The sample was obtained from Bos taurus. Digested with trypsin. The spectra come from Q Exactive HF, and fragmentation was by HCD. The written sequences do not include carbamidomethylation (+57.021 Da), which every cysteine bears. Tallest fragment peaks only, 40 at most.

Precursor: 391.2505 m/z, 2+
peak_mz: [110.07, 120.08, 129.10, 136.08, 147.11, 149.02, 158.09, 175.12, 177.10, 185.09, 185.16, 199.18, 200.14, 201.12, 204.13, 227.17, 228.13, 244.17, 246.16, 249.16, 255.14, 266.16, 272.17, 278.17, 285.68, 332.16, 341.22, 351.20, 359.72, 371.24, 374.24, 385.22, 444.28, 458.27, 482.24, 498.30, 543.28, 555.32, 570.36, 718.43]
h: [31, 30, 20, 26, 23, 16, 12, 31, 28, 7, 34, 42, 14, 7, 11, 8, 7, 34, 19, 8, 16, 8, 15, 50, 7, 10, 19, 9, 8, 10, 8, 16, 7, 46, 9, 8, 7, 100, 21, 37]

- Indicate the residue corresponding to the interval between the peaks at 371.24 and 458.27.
  Spacing 87.03 -> serine (S), residue mass 87.03.

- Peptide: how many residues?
  Residue count: 7.

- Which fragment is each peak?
  175.12 (y1), 272.17 (y2), 371.24 (y3), 458.27 (y4), 555.32 (y5), 278.17 (y5^2), 227.17 (b2), 158.09 (y1-NH3), 255.14 (y2-NH3), 199.18 (a2), 185.09 (int. PS)

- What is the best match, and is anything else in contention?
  {"ILPSVPR": "very strong, 98%"}